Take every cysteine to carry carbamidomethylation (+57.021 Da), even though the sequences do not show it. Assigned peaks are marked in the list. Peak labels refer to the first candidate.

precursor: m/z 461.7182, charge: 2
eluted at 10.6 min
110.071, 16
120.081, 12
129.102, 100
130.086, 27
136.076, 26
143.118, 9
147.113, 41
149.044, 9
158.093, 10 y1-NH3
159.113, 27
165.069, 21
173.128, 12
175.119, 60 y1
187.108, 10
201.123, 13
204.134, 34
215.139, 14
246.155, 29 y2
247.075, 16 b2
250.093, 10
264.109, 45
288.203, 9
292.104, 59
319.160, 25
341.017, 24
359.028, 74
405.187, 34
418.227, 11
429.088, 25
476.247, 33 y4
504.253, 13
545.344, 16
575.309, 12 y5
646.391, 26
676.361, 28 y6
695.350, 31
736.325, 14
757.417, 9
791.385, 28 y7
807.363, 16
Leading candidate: MDTVTEAR
Confidence in the match: very strong, 99%
Modified residues: none
Formula: C36H63N11O15S
Matched intensity: 21%
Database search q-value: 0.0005
Measured neutral mass: 921.422 Da
Order not shown by the fragments: T5-E6

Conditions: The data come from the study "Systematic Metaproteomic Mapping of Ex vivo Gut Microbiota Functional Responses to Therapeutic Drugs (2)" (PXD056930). Recorded for this sample: organism: human gut metagenome; material: feces (ex vivo cultured gut microbiota). Digestion enzyme: trypsin. Note that the data were acquired on Orbitrap Exploris 480 with HCD fragmentation.